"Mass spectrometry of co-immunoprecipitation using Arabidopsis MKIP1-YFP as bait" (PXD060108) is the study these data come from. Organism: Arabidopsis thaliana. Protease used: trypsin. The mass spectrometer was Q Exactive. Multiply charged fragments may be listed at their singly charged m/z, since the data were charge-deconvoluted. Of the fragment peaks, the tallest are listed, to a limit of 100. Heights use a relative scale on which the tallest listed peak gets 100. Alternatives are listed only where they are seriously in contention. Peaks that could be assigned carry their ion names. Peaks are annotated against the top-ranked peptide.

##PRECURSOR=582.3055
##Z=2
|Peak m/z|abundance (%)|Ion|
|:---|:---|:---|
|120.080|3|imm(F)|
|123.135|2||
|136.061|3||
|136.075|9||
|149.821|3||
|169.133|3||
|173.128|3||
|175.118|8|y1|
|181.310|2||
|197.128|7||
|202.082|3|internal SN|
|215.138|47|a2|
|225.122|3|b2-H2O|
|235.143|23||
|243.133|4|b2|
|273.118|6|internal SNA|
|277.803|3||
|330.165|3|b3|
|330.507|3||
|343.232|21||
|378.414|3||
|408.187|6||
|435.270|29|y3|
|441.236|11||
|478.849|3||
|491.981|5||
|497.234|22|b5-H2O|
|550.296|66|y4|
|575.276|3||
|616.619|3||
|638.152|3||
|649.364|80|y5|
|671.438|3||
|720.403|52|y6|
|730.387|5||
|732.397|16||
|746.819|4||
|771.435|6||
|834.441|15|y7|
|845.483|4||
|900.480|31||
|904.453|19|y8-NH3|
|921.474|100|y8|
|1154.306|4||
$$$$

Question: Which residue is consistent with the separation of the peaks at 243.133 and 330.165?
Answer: They sit 87.032 apart, and that matches serine (S) (residue mass 87.032).

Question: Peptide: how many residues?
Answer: Its length is 10 residues.

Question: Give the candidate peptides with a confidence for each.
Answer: ELSNAVDFLR
How sure: high, 99%